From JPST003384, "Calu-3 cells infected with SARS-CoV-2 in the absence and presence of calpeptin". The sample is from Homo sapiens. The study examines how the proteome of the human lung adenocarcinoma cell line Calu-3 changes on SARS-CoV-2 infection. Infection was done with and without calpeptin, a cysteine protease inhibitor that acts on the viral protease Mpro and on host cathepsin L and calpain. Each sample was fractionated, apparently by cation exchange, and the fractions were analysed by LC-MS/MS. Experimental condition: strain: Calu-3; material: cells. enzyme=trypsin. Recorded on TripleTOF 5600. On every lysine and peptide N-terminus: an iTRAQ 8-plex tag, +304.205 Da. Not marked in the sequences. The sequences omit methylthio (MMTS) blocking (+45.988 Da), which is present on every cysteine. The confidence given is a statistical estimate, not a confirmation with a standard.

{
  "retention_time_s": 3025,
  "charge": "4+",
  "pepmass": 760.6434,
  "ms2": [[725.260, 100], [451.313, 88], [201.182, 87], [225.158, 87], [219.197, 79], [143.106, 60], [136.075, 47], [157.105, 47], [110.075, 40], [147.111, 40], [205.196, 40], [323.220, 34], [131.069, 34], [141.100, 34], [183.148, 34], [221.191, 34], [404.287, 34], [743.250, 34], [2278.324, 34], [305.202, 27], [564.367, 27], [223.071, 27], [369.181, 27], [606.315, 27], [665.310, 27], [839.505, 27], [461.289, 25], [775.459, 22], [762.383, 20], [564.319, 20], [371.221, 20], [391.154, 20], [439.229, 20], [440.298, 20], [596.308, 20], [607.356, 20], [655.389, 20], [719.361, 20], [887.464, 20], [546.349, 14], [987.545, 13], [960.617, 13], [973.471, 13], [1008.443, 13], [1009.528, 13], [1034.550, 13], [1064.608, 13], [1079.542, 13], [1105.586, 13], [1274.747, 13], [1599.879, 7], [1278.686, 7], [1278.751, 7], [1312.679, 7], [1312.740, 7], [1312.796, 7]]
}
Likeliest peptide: unassigned
Precursor neutral mass: 3038.544 Da